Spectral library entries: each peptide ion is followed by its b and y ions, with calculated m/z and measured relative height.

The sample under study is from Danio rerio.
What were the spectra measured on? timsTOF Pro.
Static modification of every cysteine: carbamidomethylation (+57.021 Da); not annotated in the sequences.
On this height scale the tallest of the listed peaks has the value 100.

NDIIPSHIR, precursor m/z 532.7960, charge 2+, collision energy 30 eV
230.077|7 (b2+)
343.161|24 (b3+)
456.245|6 (b4+)
512.294|7 (y4+)
609.347|72 (y5+)
722.431|100 (y6+)
777.389|1 (b7+)
835.515|20 (y7+)
890.473|2 (b8+)
950.542|14 (y8+)

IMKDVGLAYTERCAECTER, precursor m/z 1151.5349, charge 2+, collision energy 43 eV
245.132|87 (b2+)
304.162|100 (y2+)
405.209|83 (y3+)
488.254|42 (b4+)
565.240|69 (y4+)
587.322|69 (b5+)
644.344|79 (b6+)
694.282|46 (y5+)
757.428|75 (b7+)
828.465|50 (b8+)
991.528|37 (b9+)

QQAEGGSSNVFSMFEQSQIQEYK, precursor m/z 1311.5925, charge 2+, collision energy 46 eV
257.124|8 (b2+)
310.176|34 (y2+)
328.162|25 (b3+)
439.219|48 (y3+)
457.204|46 (b4+)
567.277|100 (y4+)
571.247|22 (b6+)
658.279|20 (b7+)
680.361|32 (y5+)
745.311|9 (b8+)
808.420|28 (y6+)
859.354|54 (b9+)
895.452|31 (y7+)
958.422|21 (b10+)
1023.511|10 (y8+)
1105.491|18 (b11+)
1152.553|8 (y9+)
1192.523|37 (b12+)
1299.622|23 (y10+)
1470.632|8 (b14+)
1517.694|19 (y12+)
1664.762|34 (y13+)

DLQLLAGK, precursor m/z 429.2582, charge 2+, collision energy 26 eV
204.134|14 (y2+)
229.118|3 (b2+)
275.171|52 (y3+)
357.177|35 (b3+)
388.255|90 (y4+)
470.261|12 (b4+)
501.340|100 (y5+)
629.398|57 (y6+)
654.382|3 (b6+)
711.404|7 (b7+)
742.482|3 (y7+)

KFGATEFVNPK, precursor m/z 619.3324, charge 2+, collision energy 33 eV
244.166|26 (y2+)
276.171|9 (b2+)
333.192|25 (b3+)
358.208|100 (y3+)
404.229|32 (b4+)
457.277|18 (y4+)
505.277|15 (b5+)
604.345|16 (y5+)
634.320|19 (b6+)
733.388|25 (y6+)
781.388|17 (b7+)
834.436|26 (y7+)
880.456|13 (b8+)
905.473|6 (y8+)
962.494|55 (y9+)
994.499|43 (b9+)
1091.552|6 (b10+)
1109.563|24 (y10+)

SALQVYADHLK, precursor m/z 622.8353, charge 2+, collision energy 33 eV
272.160|44 (b3+)
397.256|100 (y3+)
400.219|83 (b4+)
499.287|40 (b5+)
512.283|22 (y4+)
583.320|44 (y5+)
746.383|12 (y6+)
845.452|69 (y7+)
973.510|50 (y8+)
1086.594|6 (y9+)
1098.558|9 (b10+)

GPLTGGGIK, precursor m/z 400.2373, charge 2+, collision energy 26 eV
260.197|18 (y2+)
268.166|21 (b3+)
317.218|19 (y3+)
369.213|3 (b4+)
374.240|19 (y4+)
426.235|8 (b5+)
431.261|66 (y5+)
483.256|15 (b6+)
532.309|100 (y6+)
645.393|48 (y7+)
742.446|7 (y8+)

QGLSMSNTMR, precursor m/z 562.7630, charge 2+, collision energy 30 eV
299.171|3 (b3+)
306.159|13 (y2+)
386.203|14 (b4+)
407.207|20 (y3+)
521.250|41 (y4+)
608.282|100 (y5+)
739.323|26 (y6+)
826.355|26 (y7+)
939.439|7 (y8+)
996.460|10 (y9+)

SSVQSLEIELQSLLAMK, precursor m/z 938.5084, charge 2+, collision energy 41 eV
274.140|25 (b3+)
278.153|47 (y2+)
349.190|100 (y3+)
402.198|77 (b4+)
462.274|52 (y4+)
489.230|29 (b5+)
575.359|20 (y5+)
602.314|26 (b6+)
662.391|25 (y6+)
731.357|21 (b7+)
790.449|29 (y7+)
844.441|38 (b8+)
903.533|28 (y8+)
973.484|8 (b9+)
1032.576|7 (y9+)
1086.568|21 (b10+)
1145.660|8 (y10+)
1274.702|5 (y11+)
1301.658|17 (b12+)
1387.786|8 (y12+)
1474.819|6 (y13+)